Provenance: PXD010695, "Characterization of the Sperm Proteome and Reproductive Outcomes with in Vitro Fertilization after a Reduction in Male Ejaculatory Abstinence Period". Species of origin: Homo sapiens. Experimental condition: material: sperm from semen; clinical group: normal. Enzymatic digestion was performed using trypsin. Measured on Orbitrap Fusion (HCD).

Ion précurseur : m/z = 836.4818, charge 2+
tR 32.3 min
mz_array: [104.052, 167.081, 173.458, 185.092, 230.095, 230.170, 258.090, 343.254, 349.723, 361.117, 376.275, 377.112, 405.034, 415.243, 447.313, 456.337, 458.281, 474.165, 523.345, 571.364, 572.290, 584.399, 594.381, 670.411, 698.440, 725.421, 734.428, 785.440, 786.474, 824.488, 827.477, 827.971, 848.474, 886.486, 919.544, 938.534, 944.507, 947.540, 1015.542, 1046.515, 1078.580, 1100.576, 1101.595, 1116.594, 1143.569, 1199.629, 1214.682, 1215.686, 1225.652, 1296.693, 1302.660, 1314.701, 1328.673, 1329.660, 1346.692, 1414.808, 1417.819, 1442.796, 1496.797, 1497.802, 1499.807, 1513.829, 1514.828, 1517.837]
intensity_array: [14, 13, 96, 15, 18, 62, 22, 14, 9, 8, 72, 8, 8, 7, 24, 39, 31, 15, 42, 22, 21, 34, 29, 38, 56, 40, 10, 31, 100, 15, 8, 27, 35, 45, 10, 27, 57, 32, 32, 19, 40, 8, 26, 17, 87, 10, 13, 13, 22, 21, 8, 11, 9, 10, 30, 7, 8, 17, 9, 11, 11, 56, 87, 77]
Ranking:
1) [TMT6plex]-K[Succinyl]LYNVMFAK[TMT6plex]	0.90
Modified residues: a TMT 6/10/11-plex tag on the N-terminus, succinylation on K1 and a TMT 6/10/11-plex tag on K9
Elemental formula: C73[13C]8H128N14[15N]2O19S
Calculated monoisotopic mass: 1670.9471 Da
Mass error: +1.1 ppm
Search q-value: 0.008
Protein's organism: Homo sapiens
Residues whose order the peaks leave open: none
Fragment assignments: 104.052 [M immonium] | 230.170 [whole tag] | 376.275 [y1] | 447.313 [y2] | 458.281 [b1] | 571.364 [b2] | 594.381 [y3] | 725.421 [y4] | 734.428 [b3] | 824.488 [y5] | 827.477 [parent-H2O^2+] | 827.971 [parent-NH3^2+] | 848.474 [b4] | 919.544 [a5] | 938.534 [y6] | 947.540 [b5] | 1078.580 [b6] | 1101.595 [y7] | 1214.682 [y8] | 1215.686 [y8 isotope] | 1225.652 [b7] | 1296.693 [b8]